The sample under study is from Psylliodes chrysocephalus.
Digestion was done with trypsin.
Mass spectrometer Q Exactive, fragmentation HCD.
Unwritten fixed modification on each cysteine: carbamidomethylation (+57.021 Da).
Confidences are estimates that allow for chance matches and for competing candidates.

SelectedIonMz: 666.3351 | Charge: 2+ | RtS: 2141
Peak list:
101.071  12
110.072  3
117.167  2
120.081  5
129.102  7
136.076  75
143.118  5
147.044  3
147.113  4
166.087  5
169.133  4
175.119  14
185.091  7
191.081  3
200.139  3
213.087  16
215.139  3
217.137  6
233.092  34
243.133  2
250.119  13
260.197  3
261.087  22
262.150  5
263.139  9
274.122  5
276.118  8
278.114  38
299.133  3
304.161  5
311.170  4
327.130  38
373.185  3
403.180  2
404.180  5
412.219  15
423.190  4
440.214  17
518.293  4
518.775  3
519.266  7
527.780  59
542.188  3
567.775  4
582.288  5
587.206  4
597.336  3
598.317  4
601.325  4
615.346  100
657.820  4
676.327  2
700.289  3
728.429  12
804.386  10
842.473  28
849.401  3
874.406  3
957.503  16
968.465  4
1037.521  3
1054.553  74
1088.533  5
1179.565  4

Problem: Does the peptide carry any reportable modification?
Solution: No.

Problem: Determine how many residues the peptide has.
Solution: It has 11 residues.

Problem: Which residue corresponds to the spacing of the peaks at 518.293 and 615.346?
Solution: gap=97.053; residue=proline (P); residue mass=97.053

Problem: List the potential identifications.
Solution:
#1 YNPDNLPTLER - 99%

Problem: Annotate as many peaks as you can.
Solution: 615.346 (y5), 136.076 (immonium Y), 1054.553 (y9), 527.780 (y9^2), 278.114 (b2), 327.130 (NPD internal), 842.473 (y7), 261.087 (b2-NH3), 440.214 (PDNL internal), 213.087 (PD internal), 957.503 (y8), 175.119 (y1), 250.119 (a2), 728.429 (y6), 185.091 (PD-CO internal), 519.266 (y9-NH3^2), 304.161 (y2), 587.206 (b5-NH3), 657.820 (precursor-NH3^2), 518.293 (y4), 598.317 (y5-NH3), 215.139 (TL internal), 518.775 (y9-H2O^2), 700.289 (b6-NH3), 597.336 (y5-H2O), 1037.521 (y9-NH3), 243.133 (LE internal)

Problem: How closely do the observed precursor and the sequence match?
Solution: Taking 666.3331 as the calculated m/z, the error equals +2.9 ppm.

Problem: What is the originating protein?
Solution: Eukaryotic translation initiation factor 3 subunit K (PSYICH_LOCUS5714, A0A9P0CS99), residues 19 to 29.

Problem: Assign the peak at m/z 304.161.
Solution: The ion y2 accounts for m/z 304.161: the last 2 residues (ER), charge 1+.

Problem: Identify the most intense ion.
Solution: m/z 615.346 is y5: the last 5 residues (PTLER), charge 1+.